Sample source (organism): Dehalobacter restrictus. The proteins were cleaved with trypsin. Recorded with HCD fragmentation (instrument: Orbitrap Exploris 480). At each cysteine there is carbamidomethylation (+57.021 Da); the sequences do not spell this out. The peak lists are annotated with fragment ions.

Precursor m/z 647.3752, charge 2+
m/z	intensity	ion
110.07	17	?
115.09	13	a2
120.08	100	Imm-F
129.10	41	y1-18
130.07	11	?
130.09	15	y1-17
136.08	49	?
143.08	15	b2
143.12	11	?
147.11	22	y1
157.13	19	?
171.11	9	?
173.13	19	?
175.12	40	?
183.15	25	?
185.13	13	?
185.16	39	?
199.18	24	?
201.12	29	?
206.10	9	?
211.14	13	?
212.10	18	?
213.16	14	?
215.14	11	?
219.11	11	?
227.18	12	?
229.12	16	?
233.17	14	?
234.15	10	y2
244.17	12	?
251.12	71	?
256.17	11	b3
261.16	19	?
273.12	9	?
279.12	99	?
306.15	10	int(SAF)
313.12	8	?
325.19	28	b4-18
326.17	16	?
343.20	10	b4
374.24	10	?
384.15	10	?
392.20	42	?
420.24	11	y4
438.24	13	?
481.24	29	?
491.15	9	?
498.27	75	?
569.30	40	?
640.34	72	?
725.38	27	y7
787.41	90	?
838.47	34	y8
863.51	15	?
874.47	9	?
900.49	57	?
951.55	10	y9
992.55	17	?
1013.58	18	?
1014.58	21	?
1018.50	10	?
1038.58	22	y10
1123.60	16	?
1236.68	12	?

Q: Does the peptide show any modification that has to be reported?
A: No reportable modification.

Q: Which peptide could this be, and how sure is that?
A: AALSILSAFSVSK
Confidence in the match: firm, 99%
Runners-up: -
Looks chimeric with: MFILFAAPPER (2+, m/z 646.35): y1 175.12, b2 279.12, b3 392.20, y4 498.27, y5 569.30, y6 640.34, y7 787.41, y8 900.49, y9 1013.58